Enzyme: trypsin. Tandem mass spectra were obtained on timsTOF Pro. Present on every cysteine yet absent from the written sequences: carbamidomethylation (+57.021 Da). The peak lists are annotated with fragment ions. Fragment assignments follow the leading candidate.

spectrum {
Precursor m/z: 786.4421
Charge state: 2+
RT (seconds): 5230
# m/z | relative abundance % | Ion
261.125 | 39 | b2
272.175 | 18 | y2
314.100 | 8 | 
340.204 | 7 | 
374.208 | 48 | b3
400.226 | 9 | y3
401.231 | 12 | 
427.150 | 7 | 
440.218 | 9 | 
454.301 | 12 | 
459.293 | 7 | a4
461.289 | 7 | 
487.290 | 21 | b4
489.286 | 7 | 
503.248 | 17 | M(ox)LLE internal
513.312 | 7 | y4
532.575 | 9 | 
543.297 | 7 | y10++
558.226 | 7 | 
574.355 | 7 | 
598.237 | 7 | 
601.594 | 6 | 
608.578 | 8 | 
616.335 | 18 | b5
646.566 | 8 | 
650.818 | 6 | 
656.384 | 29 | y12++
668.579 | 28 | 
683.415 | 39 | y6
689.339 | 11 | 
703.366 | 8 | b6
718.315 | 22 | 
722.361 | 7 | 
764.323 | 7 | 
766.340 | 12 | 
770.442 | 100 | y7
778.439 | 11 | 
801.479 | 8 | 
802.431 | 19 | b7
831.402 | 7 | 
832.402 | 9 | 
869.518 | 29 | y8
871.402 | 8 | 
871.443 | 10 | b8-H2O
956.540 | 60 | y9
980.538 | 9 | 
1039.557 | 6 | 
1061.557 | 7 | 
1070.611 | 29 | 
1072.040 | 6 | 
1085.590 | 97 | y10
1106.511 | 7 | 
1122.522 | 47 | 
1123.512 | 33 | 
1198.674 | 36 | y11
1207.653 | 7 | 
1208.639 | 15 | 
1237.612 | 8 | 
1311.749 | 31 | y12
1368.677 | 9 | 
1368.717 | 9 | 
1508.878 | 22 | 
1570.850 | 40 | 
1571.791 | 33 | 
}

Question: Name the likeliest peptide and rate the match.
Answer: LM(ox)LLESVSGLLQPR
P(correct): 99%

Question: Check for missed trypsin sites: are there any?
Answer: No site was missed.